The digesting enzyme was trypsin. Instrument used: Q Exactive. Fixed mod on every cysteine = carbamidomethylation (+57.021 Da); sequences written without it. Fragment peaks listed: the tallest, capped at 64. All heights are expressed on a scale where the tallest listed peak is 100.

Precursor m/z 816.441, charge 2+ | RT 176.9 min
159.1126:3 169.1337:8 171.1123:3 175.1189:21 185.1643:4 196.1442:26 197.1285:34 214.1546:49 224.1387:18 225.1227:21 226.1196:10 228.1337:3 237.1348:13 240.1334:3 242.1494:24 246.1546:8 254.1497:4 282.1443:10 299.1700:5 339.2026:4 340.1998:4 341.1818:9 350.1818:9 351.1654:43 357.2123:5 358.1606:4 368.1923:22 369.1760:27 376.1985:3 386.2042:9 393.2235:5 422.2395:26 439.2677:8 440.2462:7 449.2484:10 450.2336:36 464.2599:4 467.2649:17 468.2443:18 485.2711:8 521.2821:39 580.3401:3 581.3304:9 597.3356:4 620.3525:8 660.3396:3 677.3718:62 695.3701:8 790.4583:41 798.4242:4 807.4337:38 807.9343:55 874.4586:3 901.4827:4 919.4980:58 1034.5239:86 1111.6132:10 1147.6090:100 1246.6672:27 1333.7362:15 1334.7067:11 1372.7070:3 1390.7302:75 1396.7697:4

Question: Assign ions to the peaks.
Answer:
y(1) +R: 175.1189
y(2) +A: 246.1546
y(3) +F: 393.2235
y(4) +A: 464.2599
y(5) +G: 521.2821
y(6) +V: 620.3525
y(7) +G: 677.3718
y(8) +L: 790.4583
y(9) +E: 919.4980
y(10) +D: 1034.5239
y(11) +I: 1147.6090
y(12) +V: 1246.6672
y(14) +GS: 1390.7302
b(2) +QL: 242.1494
b(3) +G: 299.1700
b(4) +S: 386.2042
b(5) +V: 485.2711
y(3)-NH3: 376.1985
y(7)-NH3: 660.3396
y(9)-H2O: 901.4827
y(14)-H2O: 1372.7070
b(2)-H2O: 224.1387
b(2)-NH3: 225.1227
b(3)-NH3: 282.1443
b(4)-H2O: 368.1923
b(4)-NH3: 369.1760
b(5)-H2O: 467.2649
b(5)-NH3: 468.2443
b(6)-H2O: 580.3401
b(6)-NH3: 581.3304
b(7)-H2O: 695.3701
a(2): 214.1546
precursor-H2O++: 807.4337
precursor-NH3++: 807.9343
internal LG: 171.1123
internal VGA: 228.1337
internal LGSV: 357.2123
internal IDE: 358.1606

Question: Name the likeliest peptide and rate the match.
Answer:
* QLGSVIDELGVGAFAR: almost certain, 99%

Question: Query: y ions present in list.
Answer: y1, y2, y3, y4, y5, y6, y7, y8, y9, y10, y11, y12 and y14.